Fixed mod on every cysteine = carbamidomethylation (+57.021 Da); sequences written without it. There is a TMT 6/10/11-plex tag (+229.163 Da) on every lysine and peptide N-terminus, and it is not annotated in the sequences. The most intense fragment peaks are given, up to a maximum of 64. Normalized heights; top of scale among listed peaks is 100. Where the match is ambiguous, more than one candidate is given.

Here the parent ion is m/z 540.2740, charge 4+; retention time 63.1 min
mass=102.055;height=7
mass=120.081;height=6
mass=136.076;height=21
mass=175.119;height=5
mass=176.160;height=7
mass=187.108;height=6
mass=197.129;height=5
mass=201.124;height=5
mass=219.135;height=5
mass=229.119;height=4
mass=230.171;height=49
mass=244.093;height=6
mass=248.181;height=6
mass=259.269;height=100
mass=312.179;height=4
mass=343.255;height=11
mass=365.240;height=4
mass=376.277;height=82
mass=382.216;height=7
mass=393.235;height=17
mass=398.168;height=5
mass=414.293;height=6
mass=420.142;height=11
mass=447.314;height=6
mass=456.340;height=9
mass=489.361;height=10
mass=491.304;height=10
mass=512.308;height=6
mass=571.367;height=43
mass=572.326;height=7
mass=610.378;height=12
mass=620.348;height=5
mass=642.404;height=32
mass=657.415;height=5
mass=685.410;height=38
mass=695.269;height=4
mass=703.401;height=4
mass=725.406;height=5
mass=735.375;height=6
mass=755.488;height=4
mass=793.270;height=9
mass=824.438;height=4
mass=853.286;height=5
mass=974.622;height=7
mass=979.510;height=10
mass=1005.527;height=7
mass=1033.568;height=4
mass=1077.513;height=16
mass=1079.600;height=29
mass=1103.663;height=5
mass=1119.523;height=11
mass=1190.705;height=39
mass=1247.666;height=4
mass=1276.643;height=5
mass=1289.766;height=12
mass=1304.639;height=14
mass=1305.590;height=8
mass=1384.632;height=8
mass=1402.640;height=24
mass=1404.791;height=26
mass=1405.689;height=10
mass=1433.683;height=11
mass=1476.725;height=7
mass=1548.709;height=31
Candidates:
1. LLDNAPADVQEDAYK and a calcium ion in place of two protons (+37.947 Da), position not fixed by the fragments, probability 0.90
Protein match: Uncharacterized protein YjqC (yjqC, O34423) | Position in protein: 80-94 | Organism: Bacillus subtilis | Precursor neutral mass: 2157.067 Da
Fragment assignments: 376.277 = y1 +K, 610.378 = y3 +AY, 725.406 = y4 +D, 1305.590 = y9, 1402.640 = y10 +P, 343.255 = b1 +L, 456.340 = b2 +L, 571.367 = b3 +D, 685.410 = b4 +N, 1077.513 = b8, 1304.639 = b10 +VQ, 1433.683 = b11 +E, 1548.709 = b12 +D, 1384.632 = y10-H2O, 657.415 = a4, 1276.643 = a10, 1405.689 = a11, 398.168 = internal DNAP, 102.055 = imm(E), 136.076 = imm(Y), 230.171 = intact tag

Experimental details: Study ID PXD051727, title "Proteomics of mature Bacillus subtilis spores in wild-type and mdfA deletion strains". Origin (species): Bacillus subtilis PY79. Sample conditions: strain: PY79; material: mature spores; extract: high pH reversed-phase peptide fraction; fraction: 1. The protease here was trypsin. The data come from Orbitrap Fusion.